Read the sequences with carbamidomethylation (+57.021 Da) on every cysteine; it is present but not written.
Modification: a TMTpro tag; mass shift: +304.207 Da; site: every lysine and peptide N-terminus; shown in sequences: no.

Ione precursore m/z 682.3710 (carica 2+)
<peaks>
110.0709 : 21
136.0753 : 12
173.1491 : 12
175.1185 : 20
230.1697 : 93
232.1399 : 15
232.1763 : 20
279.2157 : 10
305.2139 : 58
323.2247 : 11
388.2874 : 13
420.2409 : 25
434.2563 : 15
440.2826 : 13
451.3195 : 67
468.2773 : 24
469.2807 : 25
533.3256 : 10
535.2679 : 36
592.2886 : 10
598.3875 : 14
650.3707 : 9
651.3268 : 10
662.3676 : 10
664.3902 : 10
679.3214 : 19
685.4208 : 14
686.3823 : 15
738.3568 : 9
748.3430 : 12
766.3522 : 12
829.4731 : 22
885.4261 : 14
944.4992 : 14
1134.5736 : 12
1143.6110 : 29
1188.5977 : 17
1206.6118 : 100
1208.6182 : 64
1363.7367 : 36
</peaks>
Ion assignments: 451.3195 y1; 598.3875 y2; 685.4208 y3; 829.4731 y5; 944.4992 y6; 420.2409 b1; 535.2679 b2; 592.2886 b3; 679.3214 b4; 766.3522 b5; 748.3430 b5-H2O; 651.3268 a4; 738.3568 a5; 1363.7367 precursor; 305.2139 intact tag
Best candidate: DDGSSFK - 99%
Molecular formula: C47[13C]14H96N10[15N]4O20 | Monoisotopic mass: 1362.7276 Da | Bond coverage: 6 of 6 | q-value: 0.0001 | Species: Mus musculus | Residues whose order the peaks leave open: none

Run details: Sample organism: Mus musculus. Sample conditions: material: chondrocytes; extract: total protein (unenriched); fraction: 10. The proteins had been digested by trypsin. Note that the instrument was Orbitrap Fusion Lumos.